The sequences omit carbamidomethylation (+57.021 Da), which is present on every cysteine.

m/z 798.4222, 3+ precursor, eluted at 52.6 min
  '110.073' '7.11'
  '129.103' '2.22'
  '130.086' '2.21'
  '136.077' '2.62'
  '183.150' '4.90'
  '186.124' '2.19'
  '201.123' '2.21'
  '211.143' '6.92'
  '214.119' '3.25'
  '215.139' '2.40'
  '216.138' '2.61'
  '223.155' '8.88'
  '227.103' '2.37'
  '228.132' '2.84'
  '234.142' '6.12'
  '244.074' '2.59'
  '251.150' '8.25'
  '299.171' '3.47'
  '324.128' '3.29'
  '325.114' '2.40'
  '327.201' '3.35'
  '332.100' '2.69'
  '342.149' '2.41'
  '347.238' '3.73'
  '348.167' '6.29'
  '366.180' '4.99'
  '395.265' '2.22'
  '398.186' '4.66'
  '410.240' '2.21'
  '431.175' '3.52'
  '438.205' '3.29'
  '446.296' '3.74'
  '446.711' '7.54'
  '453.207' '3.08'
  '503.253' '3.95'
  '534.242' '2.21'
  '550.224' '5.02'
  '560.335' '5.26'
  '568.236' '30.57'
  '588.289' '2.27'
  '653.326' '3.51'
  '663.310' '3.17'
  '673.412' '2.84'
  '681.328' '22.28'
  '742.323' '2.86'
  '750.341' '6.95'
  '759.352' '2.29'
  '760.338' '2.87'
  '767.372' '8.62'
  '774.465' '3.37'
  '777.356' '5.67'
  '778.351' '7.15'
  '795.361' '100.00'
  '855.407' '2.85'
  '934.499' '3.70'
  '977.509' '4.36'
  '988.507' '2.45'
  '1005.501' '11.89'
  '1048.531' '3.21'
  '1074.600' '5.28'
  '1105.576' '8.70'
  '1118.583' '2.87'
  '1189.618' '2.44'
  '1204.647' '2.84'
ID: HLDSDLNPLLAVGNCTLNVLSK (very strong, 99%)
Elemental formula: C103H173N29O34S
Share of listed intensity explained: 86%
Backbone bonds with an ion: 18 of 21
From protein: Aldehyde oxidase 1 (AOX1, P80456)
Residues: 363-384
Protein's organism: Oryctolagus cuniculus
Observed mass: 2392.245 Da
Order taken from the database: H1-L2, V19-L20, S21-K22
Interpreted peaks: H immonium = 110.073; y1-H2O = 129.103; y1-NH3 = 130.086; PL-CO internal = 183.150; NV-CO internal = 186.124; LS internal = 201.123; PL internal = 211.143; NV internal = 214.119; y4-NH3^2 = 215.139; y2-H2O = 216.138; a2 = 223.155; y2 = 234.142; b2 = 251.150; LNV internal = 327.201; GNC internal = 332.100; b3-H2O = 348.167; b3 = 366.180; PLLA internal = 395.265; b7^2 = 398.186; LDSD internal = 431.175; b8-NH3^2 = 438.205; y4 = 446.296; b8^2 = 446.711; b4 = 453.207; b9^2 = 503.253; b5-H2O = 550.224; y5 = 560.335; b5 = 568.236; a6 = 653.326; b6-H2O = 663.310; y6 = 673.412; b6 = 681.328; a7 = 767.372; y7 = 774.465; b7-H2O = 777.356; b7-NH3 = 778.351; b7 = 795.361; y8 = 934.499; a9 = 977.509; b9 = 1005.501; y9 = 1048.531; y10 = 1105.576; b10 = 1118.583; b11 = 1189.618; y11 = 1204.647

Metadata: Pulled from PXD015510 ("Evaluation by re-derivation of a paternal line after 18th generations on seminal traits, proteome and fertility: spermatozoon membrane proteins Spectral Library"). This sample is of Oryctolagus cuniculus cuniculus origin. The proteins were cleaved with trypsin. The mass spectrometer used for acquisition was TripleTOF 5600.